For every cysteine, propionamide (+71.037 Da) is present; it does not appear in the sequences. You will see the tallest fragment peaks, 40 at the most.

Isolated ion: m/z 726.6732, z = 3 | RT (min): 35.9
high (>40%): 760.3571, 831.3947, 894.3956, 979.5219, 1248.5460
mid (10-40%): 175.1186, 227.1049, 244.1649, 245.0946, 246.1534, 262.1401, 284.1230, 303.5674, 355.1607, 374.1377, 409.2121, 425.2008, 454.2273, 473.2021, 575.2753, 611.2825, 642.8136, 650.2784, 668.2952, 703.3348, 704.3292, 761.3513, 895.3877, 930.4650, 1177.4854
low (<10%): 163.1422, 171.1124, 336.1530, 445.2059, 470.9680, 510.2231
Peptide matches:
1. GPGAAGEQPEPGEAVAGGAAEEAR 0.90
Theoretical neutral mass: 2176.9985 Da
Precursor mass error: -0.3 ppm
Matched intensity: 63%
Bond coverage: 9 of 23
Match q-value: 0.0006
Source protein: Golgi resident protein GCP60 (ACBD3, F1MRE5)
Protein positions: 50-73
Protein's organism: Bos taurus
Measured neutral mass: 2176.998 Da
Order taken from the database: G1-Q8, P9-E10, P11-A14, G18-A19, A20-E22
Ions assigned:
m/z 175.12: y1
m/z 246.15: y2
m/z 575.28: y5
m/z 703.33: y7
m/z 760.36: y8
m/z 831.39: y9
m/z 930.47: y10
m/z 642.81: y14^2+
m/z 668.30: b8
m/z 894.40: b10
m/z 1248.55: b14
m/z 650.28: b8-18
m/z 171.11: AV internal
m/z 284.12: EPG internal
m/z 355.16: EQP internal
m/z 454.23: PGEAV internal

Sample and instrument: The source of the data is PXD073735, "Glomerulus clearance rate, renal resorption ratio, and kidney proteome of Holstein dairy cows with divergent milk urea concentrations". Species sampled: Bos taurus. Recorded for this sample: strain: German Holstein; material: kidney cortex and medulla; medium: total mixed ration, 15% crude protein. Digestion protease: trypsin. Acquired on Q Exactive HF.